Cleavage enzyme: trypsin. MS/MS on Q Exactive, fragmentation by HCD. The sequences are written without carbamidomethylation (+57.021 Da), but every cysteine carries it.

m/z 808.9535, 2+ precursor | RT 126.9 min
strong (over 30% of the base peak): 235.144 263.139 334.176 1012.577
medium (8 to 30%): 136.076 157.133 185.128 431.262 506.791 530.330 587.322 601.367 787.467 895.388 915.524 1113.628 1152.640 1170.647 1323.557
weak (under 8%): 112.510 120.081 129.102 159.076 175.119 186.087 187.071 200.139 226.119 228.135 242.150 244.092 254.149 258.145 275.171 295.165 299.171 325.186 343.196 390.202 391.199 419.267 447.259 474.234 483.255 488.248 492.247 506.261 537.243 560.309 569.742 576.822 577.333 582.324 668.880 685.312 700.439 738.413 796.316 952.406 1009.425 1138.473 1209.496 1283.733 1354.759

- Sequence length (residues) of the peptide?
  The peptide has 17 residues.

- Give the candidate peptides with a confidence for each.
  YVALGTPGASVAVGVQK
Certainty: almost certain, 99%

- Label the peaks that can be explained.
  {"y_2 +QK": 275.171, "y_4 +GV": 431.262, "y_5 +V": 530.330, "y_6 +A": 601.367, "y_7 +V": 700.439, "y_8 +S": 787.467, "y_10 +GA": 915.524, "y_11 +P": 1012.577, "y_11^2+": 506.791, "y_12 +T": 1113.628, "y_13 +G": 1170.647, "y_14 +L": 1283.733, "y_15 +A": 1354.759, "b_2 +YV": 263.139, "b_3 +A": 334.176, "b_4 +L": 447.259, "y_1-H2O": 129.102, "y_2-NH3": 258.145, "y_13-H2O": 1152.640, "y_13-H2O^2+": 576.822, "y_15-H2O^2+": 668.880, "b_6-H2O": 587.322, "a_2": 235.144, "a_4": 419.267, "internal AL-CO": 157.133, "internal GT": 159.076, "internal AL": 185.128, "internal VQ-CO": 200.139, "internal PGA": 226.119, "internal VQ": 228.135, "internal ALG": 242.150, "internal ALGT": 343.196, "internal PGASVA": 483.255, "imm Y": 136.076}

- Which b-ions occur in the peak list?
  b2, b3 and b4.

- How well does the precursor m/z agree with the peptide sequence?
  Error -0.6 ppm vs. calculated m/z 808.9540.

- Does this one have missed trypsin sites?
  None were missed.

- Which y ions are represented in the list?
  y2, y4, y5, y6, y7, y8, y10, y11, y12, y13, y14 and y15.